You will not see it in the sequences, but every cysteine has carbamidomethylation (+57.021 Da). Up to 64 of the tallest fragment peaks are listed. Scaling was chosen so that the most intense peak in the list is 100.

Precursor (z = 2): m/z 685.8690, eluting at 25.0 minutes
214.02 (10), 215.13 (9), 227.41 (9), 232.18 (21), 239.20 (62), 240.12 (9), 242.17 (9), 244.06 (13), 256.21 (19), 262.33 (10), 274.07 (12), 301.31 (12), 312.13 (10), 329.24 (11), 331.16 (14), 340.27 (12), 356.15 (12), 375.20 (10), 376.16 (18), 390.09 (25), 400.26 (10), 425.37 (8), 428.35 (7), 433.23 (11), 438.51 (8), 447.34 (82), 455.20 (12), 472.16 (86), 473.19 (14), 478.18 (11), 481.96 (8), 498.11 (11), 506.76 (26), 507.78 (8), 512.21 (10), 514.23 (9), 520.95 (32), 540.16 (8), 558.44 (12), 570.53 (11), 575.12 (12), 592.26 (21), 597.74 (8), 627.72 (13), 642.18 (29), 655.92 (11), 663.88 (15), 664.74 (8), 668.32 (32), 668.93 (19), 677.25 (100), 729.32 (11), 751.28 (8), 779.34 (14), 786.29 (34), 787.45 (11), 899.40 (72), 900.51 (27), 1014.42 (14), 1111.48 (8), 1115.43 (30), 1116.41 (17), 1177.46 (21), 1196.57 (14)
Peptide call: VRTDLGHNFVGR
Match probability: 0.99
Formula: C59H95N21O17
Error: +1.4 ppm
Cleavages seen: 10 of 11
From protein: Cell wall-associated protease (wprA, P54423)
Protein positions: 476-487
Species: Bacillus subtilis
Neutral mass: 1369.723 Da
Order taken from the database: V1-R2
Peak identities:
214.02  y2-H2O
232.18  y2
256.21  b2
329.24  a3
331.16  y3
447.34  b8^2+
455.20  b4-NH3
472.16  b4
473.19  b4 M+1
478.18  y4
520.95  b9^2+
558.44  y10^2+
592.26  y5
642.18  b6
677.25  precursor-H2O^2+
729.32  y6
779.34  b7
786.29  y7
787.45  y7 M+1
899.40  y8
900.51  y8 M+1
1014.42  y9
1111.48  a10
1115.43  y10
1116.41  y10 M+1
1196.57  b11

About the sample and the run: Source species: Bacillus subtilis subsp. subtilis NCIB 3610 = ATCC 6051 = DSM 10. Sample details: strain: NCIB 3610; material: pellicle biofilm cells; time: 28 h. Enzyme used for proteolysis: trypsin. Fragmented by HCD. Low-resolution MS/MS; allow 0.5 m/z on fragment masses.